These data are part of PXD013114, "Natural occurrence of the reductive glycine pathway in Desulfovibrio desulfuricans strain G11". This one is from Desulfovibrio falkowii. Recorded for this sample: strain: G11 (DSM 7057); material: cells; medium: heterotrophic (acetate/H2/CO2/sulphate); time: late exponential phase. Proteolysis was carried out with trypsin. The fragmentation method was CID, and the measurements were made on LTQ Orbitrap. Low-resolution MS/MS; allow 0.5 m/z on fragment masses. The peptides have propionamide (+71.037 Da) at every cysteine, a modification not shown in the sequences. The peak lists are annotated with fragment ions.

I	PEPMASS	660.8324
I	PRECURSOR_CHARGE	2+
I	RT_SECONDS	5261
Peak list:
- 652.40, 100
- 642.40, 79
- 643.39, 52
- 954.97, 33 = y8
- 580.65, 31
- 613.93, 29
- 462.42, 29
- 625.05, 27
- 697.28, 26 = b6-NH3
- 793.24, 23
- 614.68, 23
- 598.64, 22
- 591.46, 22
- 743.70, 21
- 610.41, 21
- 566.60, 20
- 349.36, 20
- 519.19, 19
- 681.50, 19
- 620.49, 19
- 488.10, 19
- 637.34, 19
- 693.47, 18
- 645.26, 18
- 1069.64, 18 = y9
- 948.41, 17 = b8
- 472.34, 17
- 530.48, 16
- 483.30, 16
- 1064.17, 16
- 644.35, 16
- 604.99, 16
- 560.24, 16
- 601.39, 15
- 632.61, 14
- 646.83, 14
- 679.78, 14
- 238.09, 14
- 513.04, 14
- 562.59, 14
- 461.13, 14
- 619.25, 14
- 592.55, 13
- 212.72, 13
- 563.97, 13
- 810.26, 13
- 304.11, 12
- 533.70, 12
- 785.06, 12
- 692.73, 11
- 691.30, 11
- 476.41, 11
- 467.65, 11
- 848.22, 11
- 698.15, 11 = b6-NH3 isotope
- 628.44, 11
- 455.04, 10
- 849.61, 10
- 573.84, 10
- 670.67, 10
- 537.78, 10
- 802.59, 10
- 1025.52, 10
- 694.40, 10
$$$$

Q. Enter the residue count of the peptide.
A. Residue count: 11.

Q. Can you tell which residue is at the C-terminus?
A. K = lysine.

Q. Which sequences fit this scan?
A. NHDEAFAYIIK (0.95)